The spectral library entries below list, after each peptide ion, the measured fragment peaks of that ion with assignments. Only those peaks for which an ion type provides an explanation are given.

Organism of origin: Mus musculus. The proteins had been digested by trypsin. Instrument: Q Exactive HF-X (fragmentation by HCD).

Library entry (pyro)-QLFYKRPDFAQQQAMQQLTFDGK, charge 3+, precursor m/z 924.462
197.13	241	a2
204.13	748	y2
257.12	255	QQ internal
311.14	123	FY internal
319.16	585	y3
372.19	242	b3
459.20	111	QQAM internal
466.23	569	y4
516.26	390	b8(2+)
567.28	869	y5
680.36	653	y6
689.35	341	b11(2+)
753.38	469	b12(2+)
808.42	512	y7
817.41	422	b13(2+)
919.45	999	y8-NH3
1031.52	655	b8
1067.52	860	y9
1138.56	967	y10
1248.61	250	y11-H2O
1249.61	692	b10
1266.62	499	y11
1377.69	683	b11
1394.69	206	y12
1505.74	303	b12
1704.85	128	b14
Probability: 99%

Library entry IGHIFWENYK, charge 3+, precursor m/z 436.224
110.07	489	imm(H)
120.08	999	imm(F)
129.10	351	y1-H2O
159.09	242	imm(W)
195.09	402	GH internal
308.17	281	b3
310.18	115	y2
421.26	42	b4
424.22	105	y3
500.25	48	y7(2+)
535.25	76	y4-H2O
553.26	100	y4
568.32	39	b5
739.34	81	y5
886.41	70	y6
999.49	45	y7
Probability: 99%

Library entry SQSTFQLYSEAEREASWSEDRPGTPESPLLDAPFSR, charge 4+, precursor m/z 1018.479
285.12	81	b3-H2O
286.10	35	b3-NH3
303.13	135	b3
386.17	161	b4-H2O
404.18	35	b4
464.21	36	QSTF internal
489.25	29	y4-NH3
506.28	99	y4
508.28	59	y9(2+)
533.23	79	b5-H2O
577.31	652	y5
662.28	32	b6-NH3
679.31	31	b6
692.34	166	y6
774.37	43	b7-H2O
775.37	37	b7-NH3
792.39	47	b7
805.42	119	y7
870.46	205	y16(2+)
927.97	79	y17(2+)
947.42	65	b25(3+)
967.47	72	y26(3+)
992.48	79	y18(2+)
1093.85	417	y29(3+)
1174.23	439	y31(3+)
1285.94	999	y34(3+)
1328.68	55	y12
1583.79	53	y15
1640.26	142	y29(2+)
Probability: 99%

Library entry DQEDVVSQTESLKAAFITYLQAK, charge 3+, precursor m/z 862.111
187.11	69	VS internal
216.10	193	a2
218.15	158	y2
226.08	158	b2-H2O
227.07	349	b2-NH3
244.09	999	b2
344.15	143	EDV internal
346.21	161	y3
356.11	143	b3-NH3
373.14	231	b3
459.29	184	y4
471.14	205	b4-NH3
488.16	398	b4
570.21	108	b5-NH3
587.23	213	b5
622.36	123	y5
686.31	55	b6
723.41	230	y6
842.47	162	y15(2+)
941.50	124	y17-NH3(2+)
950.02	690	y17(2+)
983.56	214	y8
999.55	654	y18(2+)
1049.09	200	y19(2+)
1054.59	225	y9
1106.61	292	y20(2+)
1107.62	341	y10-H2O
1125.64	344	y10
1171.13	351	y21(2+)
1253.73	198	y11
1366.80	60	y12
1453.82	131	y13
Probability: 99%

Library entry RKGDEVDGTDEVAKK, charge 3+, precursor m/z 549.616
129.10	999	y1-H2O
130.09	269	y1-NH3
147.11	489	y1
200.14	560	AK internal
275.21	259	y2
343.19	286	b6(2+)
346.25	345	y3
400.70	283	b7(2+)
424.23	216	y8(2+)
445.31	260	y4
457.25	379	b4
481.74	163	y9(2+)
586.29	691	b5
657.36	110	a6
685.36	332	b6
689.38	469	y6
790.42	129	y7
800.39	317	b7
829.44	65	y8-H2O
847.45	508	y8
857.40	141	b8
944.46	152	y9-H2O
962.48	774	y9
1073.48	69	b10
1202.53	46	b11
Probability: 99%